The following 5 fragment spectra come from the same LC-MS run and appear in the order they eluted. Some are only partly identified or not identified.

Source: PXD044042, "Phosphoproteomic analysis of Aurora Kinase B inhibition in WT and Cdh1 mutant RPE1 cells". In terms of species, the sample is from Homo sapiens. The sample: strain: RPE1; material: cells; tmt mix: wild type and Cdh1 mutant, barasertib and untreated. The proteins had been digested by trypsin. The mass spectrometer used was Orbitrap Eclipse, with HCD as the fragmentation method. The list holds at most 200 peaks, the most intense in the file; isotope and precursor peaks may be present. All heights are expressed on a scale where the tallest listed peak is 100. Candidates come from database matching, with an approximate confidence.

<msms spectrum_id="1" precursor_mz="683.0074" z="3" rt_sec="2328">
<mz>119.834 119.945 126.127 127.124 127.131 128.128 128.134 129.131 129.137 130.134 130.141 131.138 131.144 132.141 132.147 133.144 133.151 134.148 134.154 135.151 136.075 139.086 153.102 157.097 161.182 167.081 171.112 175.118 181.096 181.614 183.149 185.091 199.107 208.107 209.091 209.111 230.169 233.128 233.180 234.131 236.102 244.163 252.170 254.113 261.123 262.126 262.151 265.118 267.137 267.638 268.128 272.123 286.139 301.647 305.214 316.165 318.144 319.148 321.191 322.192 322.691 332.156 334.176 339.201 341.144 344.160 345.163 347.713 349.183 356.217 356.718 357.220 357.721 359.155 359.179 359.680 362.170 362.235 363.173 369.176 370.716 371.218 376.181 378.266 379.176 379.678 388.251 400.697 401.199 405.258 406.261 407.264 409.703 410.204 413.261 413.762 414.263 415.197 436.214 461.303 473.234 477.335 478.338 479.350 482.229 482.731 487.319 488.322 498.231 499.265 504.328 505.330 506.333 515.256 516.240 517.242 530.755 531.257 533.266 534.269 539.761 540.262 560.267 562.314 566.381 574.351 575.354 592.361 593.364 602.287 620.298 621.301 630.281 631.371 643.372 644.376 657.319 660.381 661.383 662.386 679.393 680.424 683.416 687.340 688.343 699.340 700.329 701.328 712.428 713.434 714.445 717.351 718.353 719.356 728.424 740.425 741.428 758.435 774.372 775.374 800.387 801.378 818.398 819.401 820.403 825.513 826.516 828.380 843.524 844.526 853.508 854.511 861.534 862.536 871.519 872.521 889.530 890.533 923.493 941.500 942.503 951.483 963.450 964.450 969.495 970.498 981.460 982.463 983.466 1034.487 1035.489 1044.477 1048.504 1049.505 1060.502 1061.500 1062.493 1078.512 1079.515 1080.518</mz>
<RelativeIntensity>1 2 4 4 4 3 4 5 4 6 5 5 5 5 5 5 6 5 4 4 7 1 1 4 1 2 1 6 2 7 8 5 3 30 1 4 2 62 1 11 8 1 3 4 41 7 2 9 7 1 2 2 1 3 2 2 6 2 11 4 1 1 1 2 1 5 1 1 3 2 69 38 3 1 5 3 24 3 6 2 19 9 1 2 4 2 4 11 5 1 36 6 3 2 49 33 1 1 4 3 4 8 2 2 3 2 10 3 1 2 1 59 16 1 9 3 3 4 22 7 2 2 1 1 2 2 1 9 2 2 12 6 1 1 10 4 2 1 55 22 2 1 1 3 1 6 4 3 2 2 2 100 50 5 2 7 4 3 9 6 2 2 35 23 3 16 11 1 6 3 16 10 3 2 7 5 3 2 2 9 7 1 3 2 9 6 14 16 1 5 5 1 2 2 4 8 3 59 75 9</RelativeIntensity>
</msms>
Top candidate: [TMTpro]-TVSS[Phospho]PIPYTPSPSSSR - almost certain, 99%
Precursor mass error: +0.4 ppm; Share of listed intensity explained: 68%; Backbone bonds with an ion: 13 of 15; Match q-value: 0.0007; Stretches of unproven order: S4-I6
Peak labels:
ion	m/z
reporter	126.127
reporter	127.124
reporter	127.131
reporter	128.128
reporter	128.134
reporter	129.131
reporter	129.137
reporter	130.134
reporter	130.141
reporter	131.138
reporter	131.144
reporter	132.141
reporter	132.147
reporter	133.144
reporter	133.151
reporter	134.148
reporter	134.154
reporter	135.151
imm. Y	136.075
internal PS-CO	157.097
internal PS-H2O	167.081
internal TP-CO	171.112
y1	175.118
internal TP-H2O	181.096
internal PS	185.091
internal TP	199.107
internal PY-CO	233.128
internal PY-CO M+1	234.131
internal SPS-H2O	254.113
internal PY	261.123
internal PY M+1	262.126
y2	262.151
internal YT	265.118
y5++	267.137
y5++ M+1	267.638
internal TPS-H2O	268.128
internal SPS	272.123
internal TPS	286.139
y6-H2O++	301.647
whole tag	305.214
y3-NH3	332.156
internal PYT-H2O	344.160
internal PYT-H2O M+1	345.163
y3	349.183
internal SPSS	359.155
y7++	359.179
y7++ M+1	359.680
internal PYT	362.170
internal PYT M+1	363.173
internal PSPS	369.176
a1	378.266
y8-H2O++	400.697
y8-H2O++ M+1	401.199
b1	406.261
b1 M+1	407.264
y8++	409.703
y8++ M+1	410.204
y4	436.214
a2	477.335
a2 M+1	478.338
y9-H2O++	482.229
y9-H2O++ M+1	482.731
b2-H2O	487.319
b2-H2O M+1	488.322
b2	505.330
b2 M+1	506.333
y5-H2O	515.256
y5-NH3	516.240
y5-NH3 M+1	517.242
y10-H2O++	530.755
y5	533.266
y5 M+1	534.269
y10++	539.761
y10++ M+1	540.262
b3-H2O	574.351
b3-H2O M+1	575.354
b3	592.361
b3 M+1	593.364
y6-H2O	602.287
y6	620.298
y6 M+1	621.301
b4-H3PO4	661.383
b4-H3PO4 M+1	662.386
y7-H2O	699.340
y7-NH3	700.329
y7-NH3 M+1	701.328
y7	717.351
y7 M+1	718.353
y7 M+2	719.356
b5-H3PO4	758.435
y8-H2O	800.387
y8-NH3	801.378
y8	818.398
y8 M+1	819.401
y8 M+2	820.403
b6-H3PO4	871.519
b6-H3PO4 M+1	872.521
a6	941.500
a6 M+1	942.503
b6-H2O	951.483
y9-H2O	963.450
y9-H2O M+1	964.450
b6	969.495
b6 M+1	970.498
y9	981.460
y9 M+1	982.463
y9 M+2	983.466
y10-H2O	1060.502
y10	1078.512
y10 M+1	1079.515
y10 M+2	1080.518

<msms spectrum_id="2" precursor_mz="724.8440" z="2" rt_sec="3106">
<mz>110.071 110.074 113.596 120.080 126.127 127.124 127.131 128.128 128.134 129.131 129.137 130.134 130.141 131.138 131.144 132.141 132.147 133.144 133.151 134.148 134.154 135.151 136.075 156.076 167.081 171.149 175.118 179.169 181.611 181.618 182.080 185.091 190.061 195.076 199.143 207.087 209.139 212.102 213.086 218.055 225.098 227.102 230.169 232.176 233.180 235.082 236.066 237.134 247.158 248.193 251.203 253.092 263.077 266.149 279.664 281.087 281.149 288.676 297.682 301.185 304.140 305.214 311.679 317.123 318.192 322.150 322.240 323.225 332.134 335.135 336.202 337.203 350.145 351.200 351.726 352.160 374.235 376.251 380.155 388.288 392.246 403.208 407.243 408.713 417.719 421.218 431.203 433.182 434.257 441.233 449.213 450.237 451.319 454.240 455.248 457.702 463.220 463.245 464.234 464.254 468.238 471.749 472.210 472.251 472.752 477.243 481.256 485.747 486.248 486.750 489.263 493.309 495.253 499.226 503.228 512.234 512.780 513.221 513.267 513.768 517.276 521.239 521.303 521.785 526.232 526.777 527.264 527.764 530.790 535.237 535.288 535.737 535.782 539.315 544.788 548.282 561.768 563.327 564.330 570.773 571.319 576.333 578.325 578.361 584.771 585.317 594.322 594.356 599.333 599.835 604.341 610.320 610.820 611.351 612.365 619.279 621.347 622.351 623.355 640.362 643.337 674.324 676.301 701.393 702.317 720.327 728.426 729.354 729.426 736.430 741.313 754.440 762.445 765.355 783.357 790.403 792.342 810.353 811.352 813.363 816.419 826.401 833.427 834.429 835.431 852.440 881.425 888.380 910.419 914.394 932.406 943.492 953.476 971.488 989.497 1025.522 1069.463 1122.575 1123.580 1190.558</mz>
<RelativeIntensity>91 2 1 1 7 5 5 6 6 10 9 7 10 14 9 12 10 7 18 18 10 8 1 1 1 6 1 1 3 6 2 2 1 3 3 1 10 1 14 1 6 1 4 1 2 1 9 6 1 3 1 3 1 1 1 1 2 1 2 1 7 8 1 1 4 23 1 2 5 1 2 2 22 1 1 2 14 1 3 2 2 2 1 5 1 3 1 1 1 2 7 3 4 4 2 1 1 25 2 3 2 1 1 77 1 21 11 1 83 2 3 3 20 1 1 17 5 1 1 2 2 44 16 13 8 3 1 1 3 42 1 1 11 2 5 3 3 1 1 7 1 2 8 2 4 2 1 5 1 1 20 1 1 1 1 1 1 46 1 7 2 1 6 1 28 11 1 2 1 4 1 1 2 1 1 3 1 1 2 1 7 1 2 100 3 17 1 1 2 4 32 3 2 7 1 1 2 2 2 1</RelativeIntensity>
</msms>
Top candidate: [TMTpro]-SFT[Phospho]PDHVVY - about even, 55% or [TMTpro]-S[Phospho]FTPDHVVY - about even, 40%
The doubt is over which residue is modified.
Peak labels for the first candidate:
ion	m/z
imm. H	110.071
imm. F	120.080
reporter	126.127
reporter	127.124
reporter	127.131
reporter	128.128
reporter	128.134
reporter	129.131
reporter	129.137
reporter	130.134
reporter	130.141
reporter	131.138
reporter	131.144
reporter	132.141
reporter	132.147
reporter	133.144
reporter	133.151
reporter	134.148
reporter	134.154
reporter	135.151
imm. Y	136.075
internal VV-CO	171.149
y1	182.080
internal PD-CO	185.091
internal VV	199.143
internal HV-CO	209.139
internal PD	213.086
internal DH-CO	225.098
internal HV	237.134
internal DH	253.092
y2	281.149
whole tag	305.214
internal HVV	336.202
internal PDH	350.145
internal DHV	352.160
b1	392.246
internal PDHV	449.213
b6-H3PO4++	486.248
b6-H3PO4++ M+1	486.750
y4	517.276
b2-H2O	521.303
b6-H2O++	526.232
b6++	535.237
b6++ M+1	535.737
b7-H3PO4++	535.782
b2	539.315
internal PDHVV	548.282
b7++	584.771
b8-H3PO4++	585.317
b3-H3PO4	622.351
b3-H3PO4 M+1	623.355
b3-H2O	702.317
b3	720.327
y6	729.354
b5-H3PO4	834.429
b5-H3PO4 M+1	835.431
b5-H2O	914.394
b5	932.406
b6-H3PO4	971.488
b6	1069.463

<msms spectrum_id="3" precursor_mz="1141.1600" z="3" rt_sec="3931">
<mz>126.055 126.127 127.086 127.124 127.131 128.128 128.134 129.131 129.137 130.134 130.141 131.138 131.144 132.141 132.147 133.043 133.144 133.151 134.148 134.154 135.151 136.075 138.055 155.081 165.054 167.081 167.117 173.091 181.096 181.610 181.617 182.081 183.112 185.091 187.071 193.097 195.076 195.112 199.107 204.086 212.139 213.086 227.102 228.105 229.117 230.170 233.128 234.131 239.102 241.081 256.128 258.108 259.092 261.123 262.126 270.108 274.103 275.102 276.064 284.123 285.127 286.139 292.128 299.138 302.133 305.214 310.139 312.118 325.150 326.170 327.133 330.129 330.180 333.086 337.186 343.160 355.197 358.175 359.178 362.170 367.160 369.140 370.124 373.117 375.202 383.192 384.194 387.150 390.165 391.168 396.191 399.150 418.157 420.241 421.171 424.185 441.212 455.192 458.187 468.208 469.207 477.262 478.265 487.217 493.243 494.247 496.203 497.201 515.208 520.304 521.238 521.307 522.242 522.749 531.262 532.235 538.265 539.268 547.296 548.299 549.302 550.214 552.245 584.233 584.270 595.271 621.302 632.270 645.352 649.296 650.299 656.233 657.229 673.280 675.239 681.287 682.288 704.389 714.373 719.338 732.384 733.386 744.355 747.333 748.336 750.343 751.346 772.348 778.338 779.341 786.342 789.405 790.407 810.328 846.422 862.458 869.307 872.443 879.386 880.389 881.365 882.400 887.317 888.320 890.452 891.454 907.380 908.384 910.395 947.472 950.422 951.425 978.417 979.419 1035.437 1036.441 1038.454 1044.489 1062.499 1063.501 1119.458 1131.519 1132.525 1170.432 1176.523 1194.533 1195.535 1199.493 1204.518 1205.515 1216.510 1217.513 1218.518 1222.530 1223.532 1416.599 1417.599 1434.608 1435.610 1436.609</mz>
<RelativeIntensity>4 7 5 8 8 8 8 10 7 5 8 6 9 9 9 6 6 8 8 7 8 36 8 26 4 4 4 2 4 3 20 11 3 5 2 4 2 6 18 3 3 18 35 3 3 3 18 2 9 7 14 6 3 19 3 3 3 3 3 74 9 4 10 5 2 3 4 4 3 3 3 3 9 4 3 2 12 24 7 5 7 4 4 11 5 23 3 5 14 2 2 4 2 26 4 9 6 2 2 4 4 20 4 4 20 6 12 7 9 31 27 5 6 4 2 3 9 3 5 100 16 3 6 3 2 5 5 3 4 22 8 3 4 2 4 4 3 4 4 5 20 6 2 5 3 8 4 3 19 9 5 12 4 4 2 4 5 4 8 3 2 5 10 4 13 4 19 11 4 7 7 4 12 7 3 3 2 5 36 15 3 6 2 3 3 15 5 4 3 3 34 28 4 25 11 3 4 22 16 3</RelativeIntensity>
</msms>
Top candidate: [TMTpro]-DGAPSGTGDC[Carbamidomethyl]PDPGEVPEYPPYYQEEAGY - almost certain, 99%
Precursor mass error: +0.1 ppm; Share of listed intensity explained: 68%; Backbone bonds with an ion: 16 of 28; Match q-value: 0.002; Stretches of unproven order: P11-D12, P13-Y19, P21-E26
Peak labels:
ion	m/z
reporter	126.127
reporter	127.124
reporter	127.131
reporter	128.128
reporter	128.134
reporter	129.131
reporter	129.137
reporter	130.134
reporter	130.141
reporter	131.138
reporter	131.144
reporter	132.141
reporter	132.147
imm. C(cam)	133.043
reporter	133.144
reporter	133.151
reporter	134.148
reporter	134.154
reporter	135.151
imm. Y	136.075
y1	182.081
y2	239.102
internal APS	256.128
internal EAG	258.108
internal DPG	270.108
internal TGD	274.103
internal PGE	284.123
internal PGE M+1	285.127
internal GEV	286.139
y3-H2O	292.128
whole tag	305.214
y3	310.139
internal EEA-H2O	312.118
internal EVP	326.170
internal EEA	330.129
internal GDC[Carbamidomethyl]	333.086
internal PSGT	343.160
internal YPP	358.175
internal YPP M+1	359.178
internal PDPG	367.160
internal QEE-H2O	369.140
internal DC[Carbamidomethyl]P	373.117
internal PGEV	383.192
internal PGEV M+1	384.194
internal QEE	387.150
internal PEY	390.165
internal PEY M+1	391.168
internal DPGE	399.150
b1	420.241
y4-H2O	421.171
internal PYY	424.185
internal YYQ	455.192
internal QEEA	458.187
b2	477.262
b2 M+1	478.265
internal PEYP	487.217
internal PDPGE	496.203
internal PDPGE M+1	497.201
internal PSGTGD	515.208
a3	520.304
internal YPPY	521.238
a3 M+1	521.307
internal YPPY M+1	522.242
b3	548.299
b3 M+1	549.302
y5-H2O	550.214
internal PYYQ	552.245
internal YYQE	584.233
internal PEYPP	584.270
internal PDPGEV	595.271
b4	645.352
internal PPYYQ	649.296
internal PPYYQ M+1	650.299
internal PYYQE	681.287
internal PYYQE M+1	682.288
a5	704.389
b5-H2O	714.373
b5	732.384
b5 M+1	733.386
internal PEYPPY	747.333
internal PEYPPY M+1	748.336
internal PPYYQE	778.338
internal PPYYQE M+1	779.341
b6	789.405
b6 M+1	790.407
internal PYYQEE	810.328
a7	862.458
b7-H2O	872.443
b7	890.452
b7 M+1	891.454
b8	947.472
b9-H2O	1044.489
b9	1062.499
b9 M+1	1063.501
y9	1119.458
a10	1194.533
a10 M+1	1195.535
y10-NH3	1199.493
b10-H2O	1204.518
b10-H2O M+1	1205.515
y10	1216.510
y10 M+1	1217.513
y10 M+2	1218.518
b10	1222.530
b10 M+1	1223.532
b12-H2O	1416.599
b12-H2O M+1	1417.599
b12	1434.608
b12 M+1	1435.610
b12 M+2	1436.609

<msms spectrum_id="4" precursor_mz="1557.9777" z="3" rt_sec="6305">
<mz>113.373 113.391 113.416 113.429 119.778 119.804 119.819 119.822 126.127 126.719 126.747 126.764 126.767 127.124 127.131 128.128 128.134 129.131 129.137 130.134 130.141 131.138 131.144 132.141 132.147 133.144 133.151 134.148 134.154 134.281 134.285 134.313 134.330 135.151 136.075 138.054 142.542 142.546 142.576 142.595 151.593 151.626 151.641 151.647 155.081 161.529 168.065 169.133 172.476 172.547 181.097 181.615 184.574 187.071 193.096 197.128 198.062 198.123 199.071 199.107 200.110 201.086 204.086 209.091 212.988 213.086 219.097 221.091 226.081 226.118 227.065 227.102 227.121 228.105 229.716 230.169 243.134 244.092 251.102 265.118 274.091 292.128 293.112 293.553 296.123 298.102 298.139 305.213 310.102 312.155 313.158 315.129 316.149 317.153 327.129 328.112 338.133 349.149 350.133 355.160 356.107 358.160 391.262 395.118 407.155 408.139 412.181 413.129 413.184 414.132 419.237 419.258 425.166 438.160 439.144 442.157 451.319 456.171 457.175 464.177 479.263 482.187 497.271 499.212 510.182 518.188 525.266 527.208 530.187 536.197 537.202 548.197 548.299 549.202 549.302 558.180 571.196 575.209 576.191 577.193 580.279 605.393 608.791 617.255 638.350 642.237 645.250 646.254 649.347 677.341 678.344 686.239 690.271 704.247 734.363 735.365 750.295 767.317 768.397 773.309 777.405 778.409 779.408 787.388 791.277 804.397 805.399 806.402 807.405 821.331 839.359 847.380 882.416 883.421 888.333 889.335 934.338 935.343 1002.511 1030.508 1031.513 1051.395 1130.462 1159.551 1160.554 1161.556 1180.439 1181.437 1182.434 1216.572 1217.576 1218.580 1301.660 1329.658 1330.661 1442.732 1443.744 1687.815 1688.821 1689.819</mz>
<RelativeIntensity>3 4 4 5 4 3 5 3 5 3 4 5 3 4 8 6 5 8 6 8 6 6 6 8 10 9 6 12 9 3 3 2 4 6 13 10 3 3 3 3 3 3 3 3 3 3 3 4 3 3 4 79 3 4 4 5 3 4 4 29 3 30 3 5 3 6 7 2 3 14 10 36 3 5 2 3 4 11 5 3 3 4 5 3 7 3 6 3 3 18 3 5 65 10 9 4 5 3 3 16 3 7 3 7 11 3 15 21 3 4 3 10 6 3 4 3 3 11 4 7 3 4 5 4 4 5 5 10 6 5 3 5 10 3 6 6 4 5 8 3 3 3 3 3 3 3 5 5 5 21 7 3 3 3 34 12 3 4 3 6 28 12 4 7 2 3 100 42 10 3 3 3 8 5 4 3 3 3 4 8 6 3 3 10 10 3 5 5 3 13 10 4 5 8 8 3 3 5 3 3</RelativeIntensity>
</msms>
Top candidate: [TMTpro]-NEEGAPQEGILEDMPVDPDNEAYEMPS[Phospho]EEGYQDYEPEA selected as M+1 - more likely than not, 70% or [TMTpro]-NEEGAPQEGILEDMPVDPDNEAYEMPSEEGYQDY[Phospho]EPEA selected as M+1 - less likely, 5% or [TMTpro]-NEEGAPQEGILEDMPVDPDNEAY[Phospho]EMPSEEGYQDYEPEA selected as M+1 - less likely, 5%
The doubt is over which residue is modified.
Peak labels for the first candidate:
ion	m/z
reporter	126.127
reporter	127.124
reporter	127.131
reporter	128.128
reporter	128.134
reporter	129.131
reporter	129.137
reporter	130.134
reporter	130.141
reporter	131.138
reporter	131.144
reporter	132.141
reporter	132.147
reporter	133.144
reporter	133.151
reporter	134.148
reporter	134.154
reporter	135.151
imm. Y	136.075
y2-H2O	201.086
y2	219.097
internal GAP	226.118
internal GAP M+1	227.121
y3-H2O	298.139
whole tag	305.213
internal PVD	312.155
internal PVD M+1	313.158
internal QEG	315.129
y3	316.149
y3 M+1	317.153
internal PDN	327.129
internal DPD	328.112
internal GYQ	349.149
internal EGY	350.133
internal PQE	355.160
internal LED	358.160
a1	391.262
internal YQD	407.155
internal DYE	408.139
internal PQEG	412.181
internal PQEG M+1	413.184
b1	419.258
internal DPDN	442.157
internal PDNE	456.171
internal PDNE M+1	457.175
internal GYQD	464.177
internal PQEGI	525.266
internal PDNEA	527.208
internal QDYE	536.197
internal QDYE M+1	537.202
b2	548.299
b2 M+1	549.302
internal PQEGIL	638.350
a3	649.347
b3	677.341
b3 M+1	678.344
internal PDNEAY	690.271
b4	734.363
b4 M+1	735.365
a5	777.405
a5 M+1	778.409
a5 M+2	779.408
b5-H2O	787.388
b5	805.399
b5 M+1	806.402
b5 M+2	807.405
a7	1002.511
b7	1030.508
b7 M+1	1031.513
b8	1159.551
b8 M+1	1160.554
b8 M+2	1161.556
b9	1216.572
b9 M+1	1217.576
b9 M+2	1218.580
a10	1301.660
b10	1329.658
b10 M+1	1330.661
b11	1442.732
b11 M+1	1443.744

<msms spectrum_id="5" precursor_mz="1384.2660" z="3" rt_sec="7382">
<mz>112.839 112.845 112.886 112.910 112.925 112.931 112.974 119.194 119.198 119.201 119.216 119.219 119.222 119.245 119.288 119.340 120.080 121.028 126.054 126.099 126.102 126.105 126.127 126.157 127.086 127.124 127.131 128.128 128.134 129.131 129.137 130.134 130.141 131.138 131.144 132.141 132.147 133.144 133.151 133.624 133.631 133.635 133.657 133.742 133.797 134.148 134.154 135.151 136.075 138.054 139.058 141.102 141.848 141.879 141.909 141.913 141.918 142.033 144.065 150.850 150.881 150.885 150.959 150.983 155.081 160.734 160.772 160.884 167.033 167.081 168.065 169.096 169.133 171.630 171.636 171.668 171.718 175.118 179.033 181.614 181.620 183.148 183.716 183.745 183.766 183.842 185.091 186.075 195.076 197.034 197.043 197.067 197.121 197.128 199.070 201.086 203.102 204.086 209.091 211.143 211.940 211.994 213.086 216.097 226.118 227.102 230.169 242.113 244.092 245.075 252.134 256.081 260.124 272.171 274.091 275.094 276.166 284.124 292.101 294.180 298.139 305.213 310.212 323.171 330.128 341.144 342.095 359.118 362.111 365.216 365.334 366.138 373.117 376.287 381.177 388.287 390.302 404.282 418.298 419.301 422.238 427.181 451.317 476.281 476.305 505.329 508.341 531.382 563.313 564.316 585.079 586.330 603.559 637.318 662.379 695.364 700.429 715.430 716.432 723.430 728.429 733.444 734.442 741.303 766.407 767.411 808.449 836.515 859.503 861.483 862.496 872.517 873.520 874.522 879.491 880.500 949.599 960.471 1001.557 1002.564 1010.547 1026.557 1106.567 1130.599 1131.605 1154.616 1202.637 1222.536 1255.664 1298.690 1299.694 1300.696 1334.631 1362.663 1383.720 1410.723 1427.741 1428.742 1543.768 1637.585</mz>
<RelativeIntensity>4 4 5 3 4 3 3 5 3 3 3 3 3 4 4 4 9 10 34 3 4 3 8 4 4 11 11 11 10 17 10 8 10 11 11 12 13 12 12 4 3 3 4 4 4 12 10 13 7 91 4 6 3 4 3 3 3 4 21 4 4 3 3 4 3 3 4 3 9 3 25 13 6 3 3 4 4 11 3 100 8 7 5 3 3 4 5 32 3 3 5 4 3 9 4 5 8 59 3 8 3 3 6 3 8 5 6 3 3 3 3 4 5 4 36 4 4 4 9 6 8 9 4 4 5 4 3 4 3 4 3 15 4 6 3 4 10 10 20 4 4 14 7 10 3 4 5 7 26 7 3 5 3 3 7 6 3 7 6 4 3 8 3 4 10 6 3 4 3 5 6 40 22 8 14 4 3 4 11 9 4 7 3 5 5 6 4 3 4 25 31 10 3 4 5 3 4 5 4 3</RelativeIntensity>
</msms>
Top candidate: [TMTpro]-LIS[Phospho]DFEDT[Phospho]DGEGGAYTDNELDEPAEEPLVSSITR selected as M+2 - less likely, 35% or [TMTpro]-LIS[Phospho]DFEDTDGEGGAYT[Phospho]DNELDEPAEEPLVSSITR selected as M+2 - less likely, 30% or [TMTpro]-LISDFEDT[Phospho]DGEGGAY[Phospho]TDN[Deamidated]ELDEPAEEPLVSSITR selected as M+1 - less likely, 15% or [TMTpro]-LIS[Phospho]DFEDTDGEGGAY[Phospho]TDNELDEPAEEPLVSSITR selected as M+2 - less likely, 10%
Peak labels for the first candidate:
ion	m/z
imm. F	120.080
reporter	126.127
reporter	127.124
reporter	127.131
reporter	128.128
reporter	128.134
reporter	129.131
reporter	129.137
reporter	130.134
reporter	130.141
reporter	131.138
reporter	131.144
reporter	132.141
reporter	132.147
reporter	133.144
reporter	133.151
reporter	134.148
reporter	134.154
reporter	135.151
imm. Y	136.075
y1	175.118
internal GEG	244.092
y2	276.166
internal EPA	298.139
whole tag	305.213
internal PLV	310.212
internal AEE	330.128
internal DNE	359.118
a1	390.302
b1	418.298
b1 M+1	419.301
internal EPAE	427.181
y4	476.281
b2	531.382
y5	563.313
y5 M+1	564.316
internal PAEEPL	637.318
y6	662.379
b4-H3PO4	715.430
b4-H3PO4 M+1	716.432
b5-H3PO4	862.496
y8	872.517
y8 M+1	873.520
y8 M+2	874.522
b5	960.471
y9	1001.557
y9 M+1	1002.564
b7-H3PO4	1106.567
y10	1130.599
y10 M+1	1131.605
y12	1298.690
y12 M+1	1299.694
y12 M+2	1300.696
y13	1427.741
y13 M+1	1428.742